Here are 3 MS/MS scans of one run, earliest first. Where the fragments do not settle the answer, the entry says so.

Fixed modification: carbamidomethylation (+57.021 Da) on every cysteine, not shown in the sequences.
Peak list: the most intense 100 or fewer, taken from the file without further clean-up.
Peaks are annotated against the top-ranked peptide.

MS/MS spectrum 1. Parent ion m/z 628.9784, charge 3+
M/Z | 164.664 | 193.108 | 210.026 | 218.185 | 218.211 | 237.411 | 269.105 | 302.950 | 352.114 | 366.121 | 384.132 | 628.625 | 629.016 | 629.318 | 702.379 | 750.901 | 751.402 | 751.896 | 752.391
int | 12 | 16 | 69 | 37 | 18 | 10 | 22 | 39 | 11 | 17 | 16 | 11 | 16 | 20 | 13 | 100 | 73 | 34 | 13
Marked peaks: 702.379 y13^2, 750.901 y14^2, 269.105 b2, 384.132 b3, 366.121 b3-18, 751.402 y14^2 iso1
Peptide call: HMDPPPAPVQDRSPSPR with an M+1 precursor
How sure: 60%

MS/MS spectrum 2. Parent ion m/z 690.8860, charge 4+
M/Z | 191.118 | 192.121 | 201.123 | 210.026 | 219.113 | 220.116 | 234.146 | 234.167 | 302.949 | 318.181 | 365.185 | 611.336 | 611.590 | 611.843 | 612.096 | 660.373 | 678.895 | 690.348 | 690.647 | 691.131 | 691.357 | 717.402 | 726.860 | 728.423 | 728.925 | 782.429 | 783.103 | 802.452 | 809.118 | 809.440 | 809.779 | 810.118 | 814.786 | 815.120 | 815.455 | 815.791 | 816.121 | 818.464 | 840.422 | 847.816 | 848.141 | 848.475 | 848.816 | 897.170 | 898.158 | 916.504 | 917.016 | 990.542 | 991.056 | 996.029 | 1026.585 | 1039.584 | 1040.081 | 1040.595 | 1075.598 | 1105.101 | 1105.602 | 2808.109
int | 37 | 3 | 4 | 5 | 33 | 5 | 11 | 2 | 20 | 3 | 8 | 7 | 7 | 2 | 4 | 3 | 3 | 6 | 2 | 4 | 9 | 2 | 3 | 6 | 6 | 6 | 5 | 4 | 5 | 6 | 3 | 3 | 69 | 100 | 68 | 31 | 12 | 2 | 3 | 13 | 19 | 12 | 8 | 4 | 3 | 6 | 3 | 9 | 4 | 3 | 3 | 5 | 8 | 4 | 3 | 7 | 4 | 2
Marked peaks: 234.146 y2, 365.185 y3, 840.422 y7, 782.429 y22^3, 814.786 y23^3, 847.816 y24^3, 219.113 b2, 318.181 b3, 191.118 a2, 192.121 a2 iso1, 220.116 b2 iso1, 815.120 y23^3 iso1, 815.455 y23^3 iso2, 815.791 y23^3 iso3
Peptide call: AFVPAKRPIAARPSPGGVFTQFVMSK with an M+1 precursor
How sure: 60%

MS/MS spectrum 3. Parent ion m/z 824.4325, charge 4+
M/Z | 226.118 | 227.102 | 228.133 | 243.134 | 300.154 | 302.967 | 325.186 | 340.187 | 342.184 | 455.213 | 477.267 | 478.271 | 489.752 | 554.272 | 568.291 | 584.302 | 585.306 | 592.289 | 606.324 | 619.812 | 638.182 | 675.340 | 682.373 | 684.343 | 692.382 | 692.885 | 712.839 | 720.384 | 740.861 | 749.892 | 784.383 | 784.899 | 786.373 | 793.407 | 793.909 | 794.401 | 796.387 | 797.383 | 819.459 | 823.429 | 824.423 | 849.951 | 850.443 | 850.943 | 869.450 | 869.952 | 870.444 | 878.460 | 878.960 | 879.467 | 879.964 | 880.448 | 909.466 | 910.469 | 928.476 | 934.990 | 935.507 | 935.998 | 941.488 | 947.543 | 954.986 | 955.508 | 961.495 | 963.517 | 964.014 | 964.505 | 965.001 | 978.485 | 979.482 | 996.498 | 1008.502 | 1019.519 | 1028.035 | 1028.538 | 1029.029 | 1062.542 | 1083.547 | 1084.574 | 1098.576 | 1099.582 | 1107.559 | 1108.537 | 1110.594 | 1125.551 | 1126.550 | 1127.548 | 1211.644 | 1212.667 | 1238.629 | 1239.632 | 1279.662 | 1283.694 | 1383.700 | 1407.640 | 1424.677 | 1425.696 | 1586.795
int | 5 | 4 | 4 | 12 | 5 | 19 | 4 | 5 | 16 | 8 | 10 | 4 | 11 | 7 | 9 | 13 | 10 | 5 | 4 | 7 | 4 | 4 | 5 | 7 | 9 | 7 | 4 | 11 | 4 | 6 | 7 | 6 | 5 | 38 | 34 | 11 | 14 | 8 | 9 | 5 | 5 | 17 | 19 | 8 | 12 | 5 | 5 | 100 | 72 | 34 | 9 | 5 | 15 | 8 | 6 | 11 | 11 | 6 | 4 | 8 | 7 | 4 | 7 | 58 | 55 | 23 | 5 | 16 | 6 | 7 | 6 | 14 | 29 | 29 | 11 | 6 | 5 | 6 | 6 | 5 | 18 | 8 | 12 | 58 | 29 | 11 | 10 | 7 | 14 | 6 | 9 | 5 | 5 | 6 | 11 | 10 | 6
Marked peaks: 477.267 y5, 592.289 y6, 720.384 y7, 819.459 y8, 947.543 y9, 1110.594 y10, 1211.644 y11, 606.324 y11^2, 692.382 y13^2, 749.892 y14^2, 793.407 y15^2, 849.951 y16^2, 878.460 y17^2, 934.990 y18^2, 963.517 y19^2, 1028.035 y20^2, 1084.574 y21^2, 342.184 b3, 568.291 b5, 796.387 b7, 909.466 b8, 996.498 b9, 1125.551 b10, 1238.629 b11, 1424.677 b13, 784.899 y15-17^2, 869.450 y17-18^2, 954.986 y19-17^2, 1019.519 y20-17^2, 978.485 b9-18, 1107.559 b10-18, 227.102 int PE, 228.133 int GLG, 243.134 int EL, 300.154 int LEG, 340.187 int IPE, 455.213 int PELD, 478.271 y5 iso1, 692.885 y13^2 iso1, 793.909 y15^2 iso1, 797.383 b7 iso1, 869.952 y17-18^2 iso1, 878.960 y17^2 iso1, 879.467 y17^2 iso2, 879.964 y17^2 iso3, 910.469 b8 iso1, 964.014 y19^2 iso1, 979.482 b9-18 iso1, 1028.538 y20^2 iso1, 1126.550 b10 iso1, 1127.548 b10 iso2, 1239.632 b11 iso1
Peptide call: MPIPELDLSELEGLGLSDTATYKVKDSSVGK with an M+2 precursor
How sure: 95%

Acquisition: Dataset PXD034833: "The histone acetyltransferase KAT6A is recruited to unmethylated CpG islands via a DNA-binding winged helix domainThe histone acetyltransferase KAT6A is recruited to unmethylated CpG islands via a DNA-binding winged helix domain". The sample was prepared from Homo sapiens. Digestion of the proteins employed trypsin. Mass spectrometer Q Exactive HF, fragmentation HCD.